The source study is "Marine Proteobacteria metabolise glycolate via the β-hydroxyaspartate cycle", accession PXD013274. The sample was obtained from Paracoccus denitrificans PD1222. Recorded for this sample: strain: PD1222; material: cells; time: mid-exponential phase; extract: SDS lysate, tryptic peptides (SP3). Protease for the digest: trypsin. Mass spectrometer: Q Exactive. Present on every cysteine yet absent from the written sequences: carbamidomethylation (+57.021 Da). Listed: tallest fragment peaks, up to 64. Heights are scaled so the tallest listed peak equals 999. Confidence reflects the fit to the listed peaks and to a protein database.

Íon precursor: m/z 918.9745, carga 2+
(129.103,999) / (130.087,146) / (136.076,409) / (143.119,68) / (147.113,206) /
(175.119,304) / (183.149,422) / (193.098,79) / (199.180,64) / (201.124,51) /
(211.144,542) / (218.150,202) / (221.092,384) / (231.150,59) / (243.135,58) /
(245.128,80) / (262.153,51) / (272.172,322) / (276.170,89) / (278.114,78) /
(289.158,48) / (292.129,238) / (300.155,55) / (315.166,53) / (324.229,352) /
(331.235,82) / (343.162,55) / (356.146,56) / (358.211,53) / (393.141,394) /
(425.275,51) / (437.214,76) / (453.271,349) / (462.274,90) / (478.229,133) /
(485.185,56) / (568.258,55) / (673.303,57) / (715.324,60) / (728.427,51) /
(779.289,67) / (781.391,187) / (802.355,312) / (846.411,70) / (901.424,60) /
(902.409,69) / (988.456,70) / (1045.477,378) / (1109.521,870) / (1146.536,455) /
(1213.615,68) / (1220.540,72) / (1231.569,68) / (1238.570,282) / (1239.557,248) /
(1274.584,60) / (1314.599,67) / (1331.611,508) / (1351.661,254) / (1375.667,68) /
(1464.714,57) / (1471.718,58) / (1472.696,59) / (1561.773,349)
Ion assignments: y1-18 (129.103) | y1-17 (130.087) | imm(Y) (136.076) | y1 (147.113) | y2-17 (201.124) | y2 (218.150) | b2 (276.170) | PLL internal (324.229) | y3 (331.235) | EPE internal (356.146) | FPL internal (358.211) | PLLE internal (453.271) | y4 (462.274) | EPEE internal (485.185) | b6 (728.427) | PEEEYM internal (779.289) | y13^2+ (781.391) | y14-17^2+ (846.411) | y9 (1109.521) | y10-18 (1220.540) | y10 (1238.570) | y11 (1351.661) | b11 (1375.667) | y12 (1464.714) | y13 (1561.773)
What it could be: {"KFPLLEPEEEYMLAK": 0.99}
Molecular formula: C86H133N17O25S; Calculated monoisotopic mass: 1835.9379 Da; Bonds covered: 9 of 14; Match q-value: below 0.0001; Protein: RNA polymerase sigma factor RpoH (rpoH, A1B464); Location: 25-39; Species: Paracoccus denitrificans; Order taken from the database: K1-F2, P7-Y11
Further peaks fit a co-eluting peptide: YGGDLGQTGSVSFMFDR (2+, m/z 918.91): y1 (175.119) | b2 (221.092) | b3 (278.114) | b4 (393.141) | y3 (437.214) | y4 (568.258) | y5 (715.324) | y6 (802.355) | y7 (901.424) | y8 (988.456) | y9 (1045.477) | y11 (1274.584) | y12 (1331.611)